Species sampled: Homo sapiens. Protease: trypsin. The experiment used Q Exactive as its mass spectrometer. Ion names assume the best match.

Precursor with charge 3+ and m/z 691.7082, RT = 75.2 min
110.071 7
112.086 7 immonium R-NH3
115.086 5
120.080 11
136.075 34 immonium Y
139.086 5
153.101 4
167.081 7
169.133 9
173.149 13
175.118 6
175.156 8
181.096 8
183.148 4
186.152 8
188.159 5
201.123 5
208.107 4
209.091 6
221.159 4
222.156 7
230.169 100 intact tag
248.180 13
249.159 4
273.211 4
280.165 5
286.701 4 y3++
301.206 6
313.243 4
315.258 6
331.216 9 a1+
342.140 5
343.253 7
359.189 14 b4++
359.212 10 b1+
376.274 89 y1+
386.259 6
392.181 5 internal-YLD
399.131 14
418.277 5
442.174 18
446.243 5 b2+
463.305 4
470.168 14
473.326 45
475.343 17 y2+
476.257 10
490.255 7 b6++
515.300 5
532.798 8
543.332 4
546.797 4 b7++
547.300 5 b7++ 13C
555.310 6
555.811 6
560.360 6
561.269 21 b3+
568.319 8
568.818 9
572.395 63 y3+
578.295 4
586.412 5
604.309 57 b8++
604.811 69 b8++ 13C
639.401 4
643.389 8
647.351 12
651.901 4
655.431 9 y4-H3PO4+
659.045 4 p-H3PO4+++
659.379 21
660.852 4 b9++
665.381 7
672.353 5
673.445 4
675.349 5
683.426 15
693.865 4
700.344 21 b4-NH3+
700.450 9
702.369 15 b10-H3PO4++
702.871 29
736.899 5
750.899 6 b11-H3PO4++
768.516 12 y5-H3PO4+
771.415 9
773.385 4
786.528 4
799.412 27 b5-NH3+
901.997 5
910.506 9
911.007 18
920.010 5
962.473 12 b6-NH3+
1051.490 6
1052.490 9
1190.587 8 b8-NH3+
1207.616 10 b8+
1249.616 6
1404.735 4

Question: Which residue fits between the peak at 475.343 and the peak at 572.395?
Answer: A difference of 97.052 is observed; it matches proline (P), residue mass 97.053.

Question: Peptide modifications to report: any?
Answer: Yes, list a TMT 6/10/11-plex tag on the N-terminus, phosphorylation on T10 and a TMT 6/10/11-plex tag on K13.

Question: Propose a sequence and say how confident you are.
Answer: (tmt)-ESDRVYLDLT(ph)PVK(tmt)
Conf.: firm, 99%
Competing matches: nothing close